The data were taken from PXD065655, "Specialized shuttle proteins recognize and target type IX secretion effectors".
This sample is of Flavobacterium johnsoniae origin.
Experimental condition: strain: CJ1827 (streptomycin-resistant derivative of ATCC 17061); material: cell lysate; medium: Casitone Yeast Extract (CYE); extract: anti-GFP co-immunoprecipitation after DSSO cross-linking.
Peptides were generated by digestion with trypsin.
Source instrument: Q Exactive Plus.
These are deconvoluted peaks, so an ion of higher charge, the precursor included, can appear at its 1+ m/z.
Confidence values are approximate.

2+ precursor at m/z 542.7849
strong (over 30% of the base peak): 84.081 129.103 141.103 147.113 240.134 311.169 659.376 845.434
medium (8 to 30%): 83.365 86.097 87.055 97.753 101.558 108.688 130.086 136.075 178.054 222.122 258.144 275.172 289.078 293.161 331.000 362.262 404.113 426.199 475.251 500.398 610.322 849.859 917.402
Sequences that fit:
  [Gln->pyro-Glu]-QKADLAAEQK | firm, 99%
Modifications: cyclisation to pyroglutamate on the N-terminus; Calculated mass: 1083.5560 Da; Precursor mass error: -0.7 ppm; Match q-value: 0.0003
Fragment annotation:
84.081  Imm-K-NH3
86.097  Imm-L/I
129.103  y1-H2O
130.086  y1-NH3
147.113  y1
222.122  b2-H2O
240.134  b2
258.144  y2-NH3
275.172  y2
293.161  b3-H2O
311.169  b3
426.199  b4
475.251  y4
610.322  b6
659.376  y6
845.434  y8